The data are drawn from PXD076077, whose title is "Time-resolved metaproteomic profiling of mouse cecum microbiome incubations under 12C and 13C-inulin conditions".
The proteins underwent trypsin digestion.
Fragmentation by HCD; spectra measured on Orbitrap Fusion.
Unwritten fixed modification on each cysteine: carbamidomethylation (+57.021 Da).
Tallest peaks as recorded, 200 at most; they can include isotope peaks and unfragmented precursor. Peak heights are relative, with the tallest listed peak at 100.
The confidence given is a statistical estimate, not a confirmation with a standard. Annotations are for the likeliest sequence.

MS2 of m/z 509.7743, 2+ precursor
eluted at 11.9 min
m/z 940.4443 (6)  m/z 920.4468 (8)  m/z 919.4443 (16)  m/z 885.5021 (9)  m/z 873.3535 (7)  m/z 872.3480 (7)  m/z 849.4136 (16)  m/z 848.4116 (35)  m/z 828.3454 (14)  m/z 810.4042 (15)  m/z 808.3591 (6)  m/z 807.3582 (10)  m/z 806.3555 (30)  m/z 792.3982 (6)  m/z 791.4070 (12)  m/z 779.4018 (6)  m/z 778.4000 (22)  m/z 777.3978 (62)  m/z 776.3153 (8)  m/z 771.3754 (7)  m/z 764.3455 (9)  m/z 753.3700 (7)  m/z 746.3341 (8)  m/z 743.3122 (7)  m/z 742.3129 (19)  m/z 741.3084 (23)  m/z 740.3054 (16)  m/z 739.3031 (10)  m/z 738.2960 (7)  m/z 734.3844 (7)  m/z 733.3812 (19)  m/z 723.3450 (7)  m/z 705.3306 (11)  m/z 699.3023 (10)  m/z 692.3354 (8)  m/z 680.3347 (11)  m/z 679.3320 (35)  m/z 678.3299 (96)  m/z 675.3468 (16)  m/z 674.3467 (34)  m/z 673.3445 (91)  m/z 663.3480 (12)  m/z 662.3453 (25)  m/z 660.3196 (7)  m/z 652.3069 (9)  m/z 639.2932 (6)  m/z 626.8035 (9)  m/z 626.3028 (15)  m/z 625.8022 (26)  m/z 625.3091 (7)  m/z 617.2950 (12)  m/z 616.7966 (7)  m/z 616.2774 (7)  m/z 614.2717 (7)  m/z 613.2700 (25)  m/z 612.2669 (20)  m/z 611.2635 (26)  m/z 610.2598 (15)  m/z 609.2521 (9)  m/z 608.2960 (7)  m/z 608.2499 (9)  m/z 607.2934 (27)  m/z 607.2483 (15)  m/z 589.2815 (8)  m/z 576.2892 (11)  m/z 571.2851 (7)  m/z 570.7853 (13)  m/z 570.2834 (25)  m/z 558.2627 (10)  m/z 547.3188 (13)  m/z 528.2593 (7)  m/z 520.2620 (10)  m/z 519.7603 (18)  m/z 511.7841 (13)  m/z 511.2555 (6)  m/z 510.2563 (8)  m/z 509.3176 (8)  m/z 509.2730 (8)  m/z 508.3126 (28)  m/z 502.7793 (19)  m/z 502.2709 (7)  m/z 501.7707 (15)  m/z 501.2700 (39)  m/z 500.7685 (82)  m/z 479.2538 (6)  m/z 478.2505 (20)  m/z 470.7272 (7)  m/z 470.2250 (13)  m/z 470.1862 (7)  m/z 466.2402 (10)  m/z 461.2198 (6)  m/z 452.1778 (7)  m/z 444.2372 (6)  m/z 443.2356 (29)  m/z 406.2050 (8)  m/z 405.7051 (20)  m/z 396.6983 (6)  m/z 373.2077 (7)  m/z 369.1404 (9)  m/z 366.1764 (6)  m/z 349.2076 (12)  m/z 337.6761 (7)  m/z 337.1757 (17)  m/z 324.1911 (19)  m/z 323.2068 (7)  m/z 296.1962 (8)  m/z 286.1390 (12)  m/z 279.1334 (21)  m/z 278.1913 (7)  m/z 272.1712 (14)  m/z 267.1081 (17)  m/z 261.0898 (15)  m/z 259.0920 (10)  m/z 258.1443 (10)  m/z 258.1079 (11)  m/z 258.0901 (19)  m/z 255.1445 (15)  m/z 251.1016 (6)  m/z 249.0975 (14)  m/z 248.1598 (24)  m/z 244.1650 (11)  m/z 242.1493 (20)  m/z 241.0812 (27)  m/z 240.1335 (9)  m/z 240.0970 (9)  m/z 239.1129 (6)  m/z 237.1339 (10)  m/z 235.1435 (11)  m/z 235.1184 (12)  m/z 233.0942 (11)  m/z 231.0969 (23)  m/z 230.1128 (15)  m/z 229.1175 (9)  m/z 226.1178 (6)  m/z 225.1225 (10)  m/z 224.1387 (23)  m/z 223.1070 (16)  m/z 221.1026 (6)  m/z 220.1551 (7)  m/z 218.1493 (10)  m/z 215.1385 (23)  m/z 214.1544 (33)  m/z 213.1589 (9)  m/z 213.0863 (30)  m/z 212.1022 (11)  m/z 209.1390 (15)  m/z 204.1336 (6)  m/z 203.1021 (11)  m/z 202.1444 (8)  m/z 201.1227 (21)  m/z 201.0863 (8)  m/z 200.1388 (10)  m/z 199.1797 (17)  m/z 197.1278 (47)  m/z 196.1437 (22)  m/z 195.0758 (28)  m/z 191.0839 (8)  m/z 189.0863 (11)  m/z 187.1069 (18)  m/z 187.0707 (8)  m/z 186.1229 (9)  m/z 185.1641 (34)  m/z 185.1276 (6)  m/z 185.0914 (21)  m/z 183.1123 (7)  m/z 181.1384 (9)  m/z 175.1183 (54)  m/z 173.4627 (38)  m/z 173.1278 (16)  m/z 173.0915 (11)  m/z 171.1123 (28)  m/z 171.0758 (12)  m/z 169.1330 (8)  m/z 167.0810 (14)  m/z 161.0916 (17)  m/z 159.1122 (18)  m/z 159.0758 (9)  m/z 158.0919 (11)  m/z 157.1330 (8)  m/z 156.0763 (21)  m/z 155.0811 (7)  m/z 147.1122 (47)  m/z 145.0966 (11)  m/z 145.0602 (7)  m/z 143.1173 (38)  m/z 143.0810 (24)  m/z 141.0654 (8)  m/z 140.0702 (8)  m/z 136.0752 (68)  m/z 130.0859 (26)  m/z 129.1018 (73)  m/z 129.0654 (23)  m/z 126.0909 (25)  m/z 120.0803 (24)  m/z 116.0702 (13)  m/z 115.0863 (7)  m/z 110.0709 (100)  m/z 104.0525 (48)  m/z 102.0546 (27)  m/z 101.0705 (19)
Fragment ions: 147.1122 = y1 +K; 248.1598 = y2 +T; 349.2076 = y3 +T; 478.2505 = y4 +E; 607.2934 = y5 +E; 678.3299 = y6 +A; 777.3978 = y7 +V; 242.1493 = b2 +QL; 129.1018 = y1-H2O; 130.0859 = y1-NH3; 461.2198 = y4-NH3; 589.2815 = y5-H2O; 660.3196 = y6-H2O; 224.1387 = b2-H2O; 225.1225 = b2-NH3; 323.2068 = b3-H2O; 324.1911 = b3-NH3; 753.3700 = b7-H2O; 101.0705 = a1; 214.1544 = a2; 500.7685 = precursor-H2O(2+); 102.0546 = imm. E; 479.2538 = y4 13C; 501.2700 = precursor-H2O(2+) 13C; 501.7707 = precursor-H2O(2+) 13C2; 502.2709 = precursor-H2O(2+) 13C3; 608.2960 = y5 13C; 679.3320 = y6 13C; 680.3347 = y6 13C2; 778.4000 = y7 13C; 779.4018 = y7 13C2
Shortlist:
1. QLVAEETTK (prob. 0.99)
Modified residues: none
Elemental formula: C43H75N11O17
Monoisotopic mass: 1017.5342 Da
Precursor error: -0.2 ppm
Matched intensity: 24%
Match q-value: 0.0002
Precursor neutral mass: 1017.534 Da